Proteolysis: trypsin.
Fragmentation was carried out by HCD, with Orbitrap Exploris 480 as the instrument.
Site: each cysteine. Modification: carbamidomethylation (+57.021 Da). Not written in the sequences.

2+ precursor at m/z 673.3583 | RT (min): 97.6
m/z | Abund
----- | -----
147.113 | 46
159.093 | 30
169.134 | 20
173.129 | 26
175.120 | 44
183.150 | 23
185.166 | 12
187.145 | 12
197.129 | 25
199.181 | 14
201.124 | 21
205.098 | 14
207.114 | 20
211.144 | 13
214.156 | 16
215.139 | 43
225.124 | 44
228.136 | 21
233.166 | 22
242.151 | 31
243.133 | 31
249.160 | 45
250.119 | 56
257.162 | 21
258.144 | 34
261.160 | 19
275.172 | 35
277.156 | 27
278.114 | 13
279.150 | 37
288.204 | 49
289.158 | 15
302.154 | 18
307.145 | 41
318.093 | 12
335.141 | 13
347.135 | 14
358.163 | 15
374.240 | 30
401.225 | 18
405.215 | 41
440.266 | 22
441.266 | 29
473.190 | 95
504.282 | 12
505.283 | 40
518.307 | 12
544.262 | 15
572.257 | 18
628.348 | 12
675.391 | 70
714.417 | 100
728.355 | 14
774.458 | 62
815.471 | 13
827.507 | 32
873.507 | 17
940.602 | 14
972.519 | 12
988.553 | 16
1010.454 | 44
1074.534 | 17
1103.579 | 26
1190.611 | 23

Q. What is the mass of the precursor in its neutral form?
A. 1344.702 Da, the result of (m/z minus 1.00728) times 2.

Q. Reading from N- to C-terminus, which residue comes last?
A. K, that is, lysine.

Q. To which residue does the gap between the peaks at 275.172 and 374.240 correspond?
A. The difference is 99.068, which corresponds to valine (V), residue mass 99.068.

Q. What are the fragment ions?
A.
473.190	b4
675.391	y6
774.458	y7
147.113	y1
225.124	b2-H2O
215.139	a2
505.283	y4
275.172	y2
258.144	y2-NH3
243.133	b2
374.240	y3
1103.579	y10
1190.611	y11
257.162	y2-H2O
572.257	b5
302.154	GIM internal
401.225	VGIM internal
988.553	y9
544.262	a5
358.163	b3
728.355	b7
318.093	SDD internal

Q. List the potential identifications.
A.
1. (+42.01)-LSDDVVGIMVQK (0.90)